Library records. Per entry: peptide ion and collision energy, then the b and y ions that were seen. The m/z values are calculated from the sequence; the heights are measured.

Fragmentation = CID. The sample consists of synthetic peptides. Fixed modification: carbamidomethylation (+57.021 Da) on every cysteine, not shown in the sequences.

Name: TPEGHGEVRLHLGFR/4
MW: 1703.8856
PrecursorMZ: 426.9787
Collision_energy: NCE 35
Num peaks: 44
175.119 20 y1
190.108 2 y3^2+
199.108 161 b2
210.455 5 y5^3+
246.650 139 y4^2+
248.150 62 y6^3+
261.619 100 b5^2+
290.130 25 b6^2+
300.184 8 y7^3+
315.180 8 y5^2+
322.187 69 y2
328.150 63 b3
333.207 799 y8^3+
354.651 20 b7^2+
359.521 16 b10^3+
371.722 39 y6^2+
376.221 21 y9^3+
379.209 316 y3
385.172 17 b4
404.185 28 b8^2+
405.207 80 b11^3+
440.914 330 y11^3+
449.772 29 y7^2+
459.921 999 y12^3+
461.909 38 b13^3+
482.236 45 b9^2+
492.293 175 y4
499.306 226 y8^2+
510.932 43 b14^3+
522.231 47 b5
538.778 28 b10^2+
563.828 74 y9^2+
579.252 14 b6
592.338 582 y10^2+
607.307 310 b11^2+
629.352 14 y5
660.868 36 y11^2+
689.379 164 y12^2+
692.360 26 b13^2+
708.295 76 b7
742.436 5 y6
753.900 53 y13^2+
963.464 1 b9
1076.548 1 b10

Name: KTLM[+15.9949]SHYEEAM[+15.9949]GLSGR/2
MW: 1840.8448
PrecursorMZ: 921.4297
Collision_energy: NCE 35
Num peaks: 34
319.172 5 y3
343.234 3 b3
432.257 5 y4
489.278 31 y5
490.269 4 b4
564.753 1 y10^2+
577.301 4 b5
633.283 10 y11^2+
636.313 21 y6
676.799 19 y12^2+
677.294 15 b11^2+
705.805 7 b12^2+
707.350 58 y7
714.360 55 b6
750.316 27 y13^2+
762.347 2 b13^2+
806.858 47 y14^2+
834.374 5 b15^2+
836.393 68 y8
857.382 999 y15^2+
877.424 74 b7
965.436 71 y9
1006.466 33 b8
1128.499 81 y10
1135.509 63 b9
1206.546 4 b10
1265.558 58 y11
1352.590 54 y12
1353.581 26 b11
1499.625 10 y13
1523.687 18 b13
1610.719 4 b14
1612.709 2 y14
1667.740 2 b15

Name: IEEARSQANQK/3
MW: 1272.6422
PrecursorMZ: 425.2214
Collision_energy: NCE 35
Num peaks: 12
195.111 30 y3^2+
243.134 434 b2
275.171 24 y2
372.177 91 b3
407.706 639 b7^2+
416.225 703 y7^2+
443.214 195 b4
443.225 195 b8^2+
451.744 180 y8^2+
580.786 999 y10^2+
675.342 40 y6
686.347 50 b6

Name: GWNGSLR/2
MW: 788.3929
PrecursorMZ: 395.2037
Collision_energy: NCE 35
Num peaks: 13
175.119 15 y1
244.108 359 b2
273.653 5 y5^2+
288.203 9 y2
358.151 62 b3
366.693 999 y6^2+
375.235 24 y3
415.172 12 b4
432.257 165 y4
502.204 5 b5
546.299 540 y5
615.289 7 b6
732.379 34 y6

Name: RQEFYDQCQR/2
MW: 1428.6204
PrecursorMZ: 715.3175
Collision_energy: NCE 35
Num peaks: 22
285.167 25 b2
303.178 10 y2
414.210 79 b3
420.188 4 b6^2+
435.182 2 y6^2+
463.208 18 y3
561.278 36 b4
564.232 4 b8^2+
573.238 115 y8^2+
591.267 929 y4
628.262 11 b9^2+
637.267 7 y9^2+
706.294 77 y5
724.341 47 b5
839.368 999 b6
869.357 24 y6
967.427 54 b7
1016.425 117 y7
1127.458 31 b8
1145.468 35 y8
1255.516 56 b9
1273.527 75 y9

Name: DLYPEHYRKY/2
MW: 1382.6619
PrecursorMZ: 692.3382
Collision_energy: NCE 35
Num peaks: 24
229.118 43 b2
310.176 22 y2
378.172 1 b6^2+
383.703 104 y5^2+
392.182 34 b3
448.225 48 y6^2+
466.277 64 y3
489.234 7 b4
496.751 999 y7^2+
537.754 9 b8^2+
578.283 548 y8^2+
601.801 229 b9^2+
618.277 12 b5
629.341 134 y4
634.825 423 y9^2+
755.336 31 b6
766.399 214 y5
895.442 64 y6
918.399 27 b7
992.495 714 y7
1074.500 38 b8
1155.558 36 y8
1202.595 2 b9
1268.642 1 y9

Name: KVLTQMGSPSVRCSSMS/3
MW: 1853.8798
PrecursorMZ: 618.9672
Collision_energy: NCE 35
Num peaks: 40
228.171 13 b2
237.090 28 y2
285.684 16 b5^2+
324.122 34 y3
341.255 41 b3
351.204 14 b6^2+
364.147 9 y6^2+
411.154 28 y4
423.231 60 b8^2+
442.302 27 b4
457.197 22 y8^2+
505.723 408 y9^2+
515.273 36 b10^2+
549.239 56 y10^2+
564.808 71 b11^2+
570.361 144 b5
571.185 109 y5
577.750 971 y11^2+
642.858 68 b12^2+
643.270 72 y12^2+
701.401 51 b6
707.300 39 y13^2+
727.286 145 y6
757.823 101 y14^2+
758.423 101 b7
766.390 217 b14^2+
809.906 704 b15^2+
814.365 85 y15^2+
826.355 119 y7
845.455 403 b8
863.900 499 y16^2+
875.426 999 b16^2+
913.387 24 y8
942.508 10 b9
1010.439 63 y9
1029.540 7 b10
1097.471 1 y10
1128.608 4 b11
1154.493 4 y11
1285.533 1 y12

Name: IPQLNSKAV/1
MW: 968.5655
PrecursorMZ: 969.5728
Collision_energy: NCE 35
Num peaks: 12
317.218 4 y3
339.203 63 b3
404.250 8 y4
452.287 85 b4
518.293 64 y5
566.330 148 b5
631.377 114 y6
653.362 153 b6
759.436 57 y7
781.457 999 b7
852.494 503 b8
856.489 158 y8

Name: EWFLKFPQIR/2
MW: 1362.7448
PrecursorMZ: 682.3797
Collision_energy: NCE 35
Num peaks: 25
288.203 40 y2
316.129 90 b2
330.695 2 y5^2+
394.742 52 y6^2+
416.262 13 y3
426.226 2 b6^2+
451.285 29 y7^2+
463.198 206 b3
474.753 4 b7^2+
513.314 659 y4
524.819 278 y8^2+
538.782 8 b8^2+
576.282 80 b4
595.324 7 b9^2+
617.858 192 y9^2+
660.383 999 y5
704.377 32 b5
788.478 508 y6
851.445 156 b6
901.562 265 y7
948.498 5 b7
1048.630 116 y8
1076.556 4 b8
1189.641 28 b9
1234.709 2 y9

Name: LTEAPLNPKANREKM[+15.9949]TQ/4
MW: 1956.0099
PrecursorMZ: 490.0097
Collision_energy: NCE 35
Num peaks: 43
147.076 1 y1
215.139 70 b2
248.124 1 y2
308.152 1 y7^3+
344.182 4 b3
374.529 1 y9^3+
395.159 1 y3
406.880 10 y10^3+
415.219 9 b4
435.914 2 b12^3+
444.894 2 y11^3+
461.724 32 y7^2+
478.928 5 b13^3+
482.589 1 y12^3+
482.777 2 b9^2+
497.243 2 y8^2+
512.271 1 b5
514.940 224 y13^3+
518.295 1 b10^2+
523.254 1 y4
561.290 3 y9^2+
570.638 3 b15^3+
575.317 1 b11^2+
581.633 999 y15^3+
604.321 14 b16^3+
609.817 43 y10^2+
625.356 1 b6
652.297 2 y5
653.367 2 b12^2+
666.838 8 y11^2+
723.380 4 y12^2+
739.398 2 b7
771.906 61 y13^2+
807.425 21 y14^2+
808.398 4 y6
836.451 1 b8
855.454 1 b15^2+
871.946 1 y15^2+
922.441 1 y7
922.470 1 y16^2+
993.478 1 y8
1149.626 1 b11
1218.626 1 y10

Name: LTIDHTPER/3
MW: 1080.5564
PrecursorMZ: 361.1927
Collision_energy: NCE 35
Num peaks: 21
175.119 36 y1
201.111 12 y3^2+
215.139 238 b2
251.635 18 y4^2+
290.658 8 b5^2+
304.162 6 y2
320.164 29 y5^2+
328.223 5 b3
341.182 36 b6^2+
377.678 55 y6^2+
401.214 61 y3
434.220 999 y7^2+
443.250 4 b4
454.230 9 b8^2+
484.743 286 y8^2+
502.262 21 y4
580.309 5 b5
639.321 2 y5
681.357 2 b6
754.348 1 y6
778.409 1 b7